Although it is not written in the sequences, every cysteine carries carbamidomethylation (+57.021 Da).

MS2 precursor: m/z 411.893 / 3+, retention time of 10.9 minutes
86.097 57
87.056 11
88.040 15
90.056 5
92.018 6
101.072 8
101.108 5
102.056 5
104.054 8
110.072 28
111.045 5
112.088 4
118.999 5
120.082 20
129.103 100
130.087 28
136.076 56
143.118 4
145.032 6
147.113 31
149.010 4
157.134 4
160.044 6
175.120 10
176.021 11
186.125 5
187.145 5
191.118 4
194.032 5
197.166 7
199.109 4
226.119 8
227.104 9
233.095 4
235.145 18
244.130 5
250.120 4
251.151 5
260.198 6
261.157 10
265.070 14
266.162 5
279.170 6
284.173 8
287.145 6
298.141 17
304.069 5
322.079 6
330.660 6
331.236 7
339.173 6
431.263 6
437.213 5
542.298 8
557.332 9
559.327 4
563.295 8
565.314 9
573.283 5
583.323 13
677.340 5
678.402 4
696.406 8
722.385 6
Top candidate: NYRKDPEALK
Match probability: 90%
Next best: none
Explained intensity: 54%
Backbone bonds with an ion: 4 of 9
Source protein: Heptaheme protein (KsCSTR_28150, Q1Q0T8)
Residues the ladder does not order: N1-D5, P6-E7
Annotation: 147.113 = y1, 260.198 = y2, 331.236 = y3, 557.332 = y5, 279.170 = y5++, 677.340 = b5, 339.173 = b5++, 129.103 = y1-H2O, 130.087 = y1-NH3, 330.660 = b5-NH3++, 87.056 = a1, 250.120 = a2, 298.141 = int. PEA, 563.295 = int. YRKD, 86.097 = immonium L/I, 88.040 = immonium D, 101.108 = immonium K, 102.056 = immonium E, 112.088 = immonium R-NH3, 136.076 = immonium Y

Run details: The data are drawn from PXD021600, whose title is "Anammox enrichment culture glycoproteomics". Organisms in this study: Candidatus Kuenenia stuttgartensis and Candidatus Brocadia sapporoensis. Sample details: material: enrichment culture biomass. Proteins were digested with trypsin. How were the spectra acquired? On Q Exactive, using HCD.